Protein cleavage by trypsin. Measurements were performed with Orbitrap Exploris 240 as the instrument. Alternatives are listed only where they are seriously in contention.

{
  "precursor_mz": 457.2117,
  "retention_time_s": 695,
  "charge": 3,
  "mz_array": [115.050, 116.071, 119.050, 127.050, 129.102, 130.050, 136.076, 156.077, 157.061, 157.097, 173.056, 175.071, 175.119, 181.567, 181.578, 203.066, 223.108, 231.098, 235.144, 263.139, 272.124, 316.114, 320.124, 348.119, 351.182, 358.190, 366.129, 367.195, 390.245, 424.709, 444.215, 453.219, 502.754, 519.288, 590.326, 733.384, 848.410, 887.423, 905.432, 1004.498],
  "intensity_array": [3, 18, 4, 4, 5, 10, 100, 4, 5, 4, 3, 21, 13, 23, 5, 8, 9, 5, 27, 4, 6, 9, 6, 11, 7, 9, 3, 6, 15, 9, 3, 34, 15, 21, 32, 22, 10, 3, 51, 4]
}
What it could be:
- DSYVGEEAQ[+0.9840]SKR	99%
Theoretical neutral mass: 1368.6157 Da
Precursor error: -1.8 ppm
Backbone bonds with an ion: 8 of 11
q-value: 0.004
Precursor neutral mass: 1368.613 Da
Assigned peaks: y1 at 175.119, y3 at 390.245, y4 at 519.288, y5 at 590.326, y7 at 848.410, y7++ at 424.709, y8 at 905.432, y8++ at 453.219, y9 at 1004.498, y9++ at 502.754, b2 at 203.066, b3 at 366.129, y6-H2O++ at 351.182, y8-H2O at 887.423, y8-H2O++ at 444.215, b3-H2O at 348.119, a2 at 175.071, internal VG-CO at 129.102, internal VG at 157.097, internal YV-CO at 235.144, internal YV at 263.139, internal GEE at 316.114, Imm-Y at 136.076